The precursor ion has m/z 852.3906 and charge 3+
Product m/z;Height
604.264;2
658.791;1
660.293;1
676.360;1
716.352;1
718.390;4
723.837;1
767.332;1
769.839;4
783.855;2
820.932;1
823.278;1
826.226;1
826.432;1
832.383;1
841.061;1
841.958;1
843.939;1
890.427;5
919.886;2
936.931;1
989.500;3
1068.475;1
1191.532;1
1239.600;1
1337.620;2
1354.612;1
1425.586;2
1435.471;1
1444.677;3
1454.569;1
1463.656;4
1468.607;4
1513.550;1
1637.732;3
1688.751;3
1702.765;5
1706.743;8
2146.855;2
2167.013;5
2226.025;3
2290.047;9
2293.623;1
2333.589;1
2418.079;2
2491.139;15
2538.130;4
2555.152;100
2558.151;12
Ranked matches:
- HQGVM[Dioxidation]VGM[Oxidation]GQKDSYVGDEAQSKR 0.35
- something else 0.65
Ion assignments: 658.791 [b12(2+)], 718.390 [y6], 890.427 [y8], 989.500 [y9], 1239.600 [y11], 1337.620 [y12-NH3], 1354.612 [y12], 2290.047 [y21], 2418.079 [y22], 2555.152 [p]

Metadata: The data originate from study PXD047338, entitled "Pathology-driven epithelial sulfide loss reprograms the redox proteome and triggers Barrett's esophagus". The biological material was derived from Homo sapiens. Sample details: material: esophageal biopsy. The digest was prepared with trypsin. Tandem mass spectra were obtained on timsTOF Pro 2.